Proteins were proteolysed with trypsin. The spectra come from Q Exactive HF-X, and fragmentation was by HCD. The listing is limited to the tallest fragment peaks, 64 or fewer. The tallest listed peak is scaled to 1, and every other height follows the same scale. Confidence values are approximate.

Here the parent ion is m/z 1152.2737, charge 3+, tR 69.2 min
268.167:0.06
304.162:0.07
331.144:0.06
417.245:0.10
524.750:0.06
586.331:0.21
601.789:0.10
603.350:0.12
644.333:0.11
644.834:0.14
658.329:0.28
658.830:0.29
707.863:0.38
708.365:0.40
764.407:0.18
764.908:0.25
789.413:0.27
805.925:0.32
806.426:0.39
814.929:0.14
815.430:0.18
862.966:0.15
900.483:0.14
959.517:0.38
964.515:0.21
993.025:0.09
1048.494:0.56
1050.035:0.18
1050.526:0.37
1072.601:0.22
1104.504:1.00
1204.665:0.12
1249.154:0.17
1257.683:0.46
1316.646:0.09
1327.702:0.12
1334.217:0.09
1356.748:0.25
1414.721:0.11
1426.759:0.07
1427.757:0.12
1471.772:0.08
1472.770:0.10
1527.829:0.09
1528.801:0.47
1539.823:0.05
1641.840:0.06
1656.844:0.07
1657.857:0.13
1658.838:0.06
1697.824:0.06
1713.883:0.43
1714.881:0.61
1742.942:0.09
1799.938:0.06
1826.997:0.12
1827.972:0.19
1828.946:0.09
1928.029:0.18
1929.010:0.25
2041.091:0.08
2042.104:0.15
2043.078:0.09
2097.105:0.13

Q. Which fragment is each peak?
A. 304.162 = y2 +ER; 417.245 = y3 +L; 603.350 = y5 +SV; 789.413 = y7 +GE; 959.517 = y9 +GL; 1072.601 = y10 +L; 1257.683 = y12 +GQ; 1356.748 = y13 +V; 1471.772 = y14 +D; 1528.801 = y15 +G; 764.908 = y15 2+; 1656.844 = y16 +Q; 1713.883 = y17 +G; 1928.029 = y19 +TL; 964.515 = y19 2+; 2041.091 = y20 +L; 1048.494 = b9; 524.750 = b9 2+; 601.789 = b11 2+ +PG; 658.329 = b12 2+ +L; 1414.721 = b13 +V; 707.863 = b13 2+; 764.407 = b14 2+ +L; 814.929 = b15 2+ +T; 1050.035 = b20 2+; 805.925 = b15-H2O 2+; 806.426 = b15-NH3 2+; 862.966 = b16-NH3 2+; 268.167 = internal-PGL; 658.830 = b12 2+ isotope; 708.365 = b13 2+ isotope; 815.430 = b15 2+ isotope; 1472.770 = y14 isotope; 1714.881 = y17 isotope; 2042.104 = y20 isotope

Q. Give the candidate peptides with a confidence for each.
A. VSHRSHNTEPGLVLTLGQGDVGQLGLGESVLER
ID confidence: near certain, 99%

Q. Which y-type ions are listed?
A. y2, y3, y5, y7, y9, y10, y12, y13, y14, y15, y16, y17, y19 and y20.